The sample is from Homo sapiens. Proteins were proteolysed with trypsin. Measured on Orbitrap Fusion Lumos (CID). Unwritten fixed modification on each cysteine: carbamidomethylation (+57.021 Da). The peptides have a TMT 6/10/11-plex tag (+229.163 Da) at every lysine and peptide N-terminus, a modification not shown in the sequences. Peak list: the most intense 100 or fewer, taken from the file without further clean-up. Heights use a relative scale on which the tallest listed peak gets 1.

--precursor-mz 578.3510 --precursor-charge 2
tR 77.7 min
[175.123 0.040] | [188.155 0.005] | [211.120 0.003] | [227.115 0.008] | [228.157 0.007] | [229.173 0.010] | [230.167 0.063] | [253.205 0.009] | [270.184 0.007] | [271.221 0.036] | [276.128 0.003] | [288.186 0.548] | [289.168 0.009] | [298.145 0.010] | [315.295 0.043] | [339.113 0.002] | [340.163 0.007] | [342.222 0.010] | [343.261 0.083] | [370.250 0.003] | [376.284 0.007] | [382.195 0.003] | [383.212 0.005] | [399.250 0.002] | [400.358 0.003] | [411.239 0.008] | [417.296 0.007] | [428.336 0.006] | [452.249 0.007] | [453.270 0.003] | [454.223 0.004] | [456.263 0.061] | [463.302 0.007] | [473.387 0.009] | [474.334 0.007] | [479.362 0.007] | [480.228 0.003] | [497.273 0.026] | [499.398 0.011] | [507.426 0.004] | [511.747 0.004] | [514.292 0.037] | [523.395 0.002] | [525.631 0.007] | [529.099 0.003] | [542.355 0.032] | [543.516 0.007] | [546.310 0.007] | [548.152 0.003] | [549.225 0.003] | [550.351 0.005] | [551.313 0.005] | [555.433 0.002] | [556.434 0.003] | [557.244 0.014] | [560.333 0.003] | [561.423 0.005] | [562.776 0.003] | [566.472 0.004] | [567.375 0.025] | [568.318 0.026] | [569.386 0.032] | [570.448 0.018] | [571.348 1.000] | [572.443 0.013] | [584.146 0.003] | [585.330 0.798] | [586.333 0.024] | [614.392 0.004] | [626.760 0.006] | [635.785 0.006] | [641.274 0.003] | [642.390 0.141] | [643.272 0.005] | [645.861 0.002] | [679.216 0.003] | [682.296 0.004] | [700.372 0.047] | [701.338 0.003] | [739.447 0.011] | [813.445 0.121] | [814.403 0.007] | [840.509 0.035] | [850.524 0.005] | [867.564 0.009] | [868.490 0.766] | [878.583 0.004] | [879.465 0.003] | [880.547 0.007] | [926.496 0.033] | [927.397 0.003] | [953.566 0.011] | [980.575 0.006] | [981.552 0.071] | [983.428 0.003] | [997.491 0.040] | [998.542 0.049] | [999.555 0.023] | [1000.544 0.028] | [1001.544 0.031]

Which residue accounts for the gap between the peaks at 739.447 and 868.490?
Spacing 129.043 -> glutamate (E), residue mass 129.043.

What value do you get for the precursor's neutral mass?
By the relation M = (m/z − 1.00728) × 2, M is 1154.687 Da.

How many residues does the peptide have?
A total of 8 residues.

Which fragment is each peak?
175.123 is y1 +R, 514.292 is y4 +PEI, 585.330 is y5 +A, 700.372 is y6 +D, 813.445 is y7 +L, 343.261 is b1 +I, 571.348 is b3 +LD, 642.390 is b4 +A, 739.447 is b5 +P, 868.490 is b6 +E, 981.552 is b7 +I, 497.273 is y4-NH3, 568.318 is y5-NH3, 428.336 is a2, 953.566 is a7, 230.167 is cleaved tag, 586.333 is y5+i

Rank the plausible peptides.
ILDAPEIR
Confidence: 0.99
Other contenders: -

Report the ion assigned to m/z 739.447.
m/z 739.447 = b5; the first 5 residues (ILDAP), charge 1+.

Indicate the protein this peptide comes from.
Cell division cycle protein 20 homolog (CDC20, Q12834), residues 175 to 182.

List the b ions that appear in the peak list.
b1, b3, b4, b5, b6 and b7.